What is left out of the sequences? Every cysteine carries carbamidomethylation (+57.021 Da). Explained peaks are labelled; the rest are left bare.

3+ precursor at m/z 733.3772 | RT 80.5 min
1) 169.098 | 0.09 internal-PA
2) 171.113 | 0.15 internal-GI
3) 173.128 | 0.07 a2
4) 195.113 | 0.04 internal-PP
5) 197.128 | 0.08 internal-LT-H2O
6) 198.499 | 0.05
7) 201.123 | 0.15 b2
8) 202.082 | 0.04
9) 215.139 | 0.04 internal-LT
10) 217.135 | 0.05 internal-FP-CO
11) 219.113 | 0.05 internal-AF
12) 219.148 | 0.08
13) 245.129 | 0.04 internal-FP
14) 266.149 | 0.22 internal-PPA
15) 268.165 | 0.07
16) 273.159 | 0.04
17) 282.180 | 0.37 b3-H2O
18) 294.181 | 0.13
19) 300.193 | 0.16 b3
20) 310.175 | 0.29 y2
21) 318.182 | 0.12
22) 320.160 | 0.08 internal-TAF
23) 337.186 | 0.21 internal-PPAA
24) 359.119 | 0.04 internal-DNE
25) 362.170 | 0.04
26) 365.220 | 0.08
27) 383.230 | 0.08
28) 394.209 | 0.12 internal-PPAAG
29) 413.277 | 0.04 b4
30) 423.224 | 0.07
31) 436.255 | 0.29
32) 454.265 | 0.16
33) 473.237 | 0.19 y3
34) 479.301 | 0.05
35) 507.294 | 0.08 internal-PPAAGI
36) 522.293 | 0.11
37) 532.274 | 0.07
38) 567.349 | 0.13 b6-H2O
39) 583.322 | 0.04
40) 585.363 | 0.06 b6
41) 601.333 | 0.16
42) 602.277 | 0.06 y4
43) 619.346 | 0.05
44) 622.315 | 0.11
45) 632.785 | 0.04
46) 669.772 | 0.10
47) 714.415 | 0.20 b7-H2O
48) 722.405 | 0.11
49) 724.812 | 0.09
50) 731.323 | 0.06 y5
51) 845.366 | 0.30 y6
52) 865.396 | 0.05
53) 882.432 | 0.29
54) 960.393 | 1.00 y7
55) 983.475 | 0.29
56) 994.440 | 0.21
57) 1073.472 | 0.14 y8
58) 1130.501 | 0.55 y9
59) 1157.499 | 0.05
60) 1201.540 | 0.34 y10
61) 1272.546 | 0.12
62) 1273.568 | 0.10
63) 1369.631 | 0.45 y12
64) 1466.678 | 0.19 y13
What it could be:
- LSVLTAFPPAAGIDNEEYYK | 90%
Mods: none; Theoretical neutral mass: 2197.0943 Da; Precursor mass error: +7.0 ppm; Explained intensity: 65%; Backbone bonds with an ion: 15 of 19; Species: Sordaria macrospora; Residues the ladder does not order: L1-S2, T5-A6, P9-A10, Y19-K20

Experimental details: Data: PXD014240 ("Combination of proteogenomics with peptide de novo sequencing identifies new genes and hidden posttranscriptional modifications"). Species: Sordaria macrospora. Conditions of this sample: strain: R19027 (wild type); genotype: wild type; genome: PRJNA391581; material: mycelium; time: 7 days; medium: BMM liquid medium; method: trypsin digestion, pH 8. Protease: trypsin.